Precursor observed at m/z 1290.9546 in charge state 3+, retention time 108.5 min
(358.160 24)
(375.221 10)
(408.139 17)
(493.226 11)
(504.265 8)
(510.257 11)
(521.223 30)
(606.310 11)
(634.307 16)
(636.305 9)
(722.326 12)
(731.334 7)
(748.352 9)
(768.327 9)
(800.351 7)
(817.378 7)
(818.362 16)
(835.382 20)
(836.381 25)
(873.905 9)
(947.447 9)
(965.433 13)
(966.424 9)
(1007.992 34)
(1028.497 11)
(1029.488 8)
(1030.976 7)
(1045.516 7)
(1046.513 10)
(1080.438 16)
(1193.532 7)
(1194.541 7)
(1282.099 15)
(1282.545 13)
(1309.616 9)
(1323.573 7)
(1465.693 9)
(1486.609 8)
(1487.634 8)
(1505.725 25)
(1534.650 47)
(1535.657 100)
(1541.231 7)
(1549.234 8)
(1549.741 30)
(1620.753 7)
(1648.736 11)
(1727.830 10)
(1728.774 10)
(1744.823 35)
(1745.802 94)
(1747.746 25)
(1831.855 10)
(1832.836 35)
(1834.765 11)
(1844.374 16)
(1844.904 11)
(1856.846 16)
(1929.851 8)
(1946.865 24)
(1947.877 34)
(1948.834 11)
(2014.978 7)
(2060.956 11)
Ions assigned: y9 at 947.447 | y12 at 1309.616 | y14 at 1505.725 | y15 at 1620.753 | y19 at 2014.978 | y19^2 at 1007.992 | y30^2 at 1549.741 | b18 at 1727.830 | b19 at 1856.846 | y30-NH3^2 at 1541.231
Putative peptide: SPPSAGYLVMVSHGASADEPPSLDPVQSFSQEAVNSGR (low, 60%)
Measured neutral mass: 3869.842 Da
Probable second peptide in the scan: LDEYLNSPLPDEIDENSMEDIK, charge 2, m/z 1290.09; its peaks: b3 at 358.160 | y3 at 375.221 | y4 at 504.265 | b4 at 521.223 | b5 at 634.307 | b6 at 748.352 | b7 at 835.382 | y7 at 836.381 | b9 at 1045.516 | y10 at 1193.532 | y13 at 1534.650

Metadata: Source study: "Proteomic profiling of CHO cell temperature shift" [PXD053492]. Sample origin: Cricetulus griseus. Sample details: strain: CHO-K1 (monoclonal antibody producing); material: cells; medium: SFM-II; treatment: temperature shift to 31 °C. Proteins were subjected to digestion with trypsin. Measured on Orbitrap Eclipse (HCD).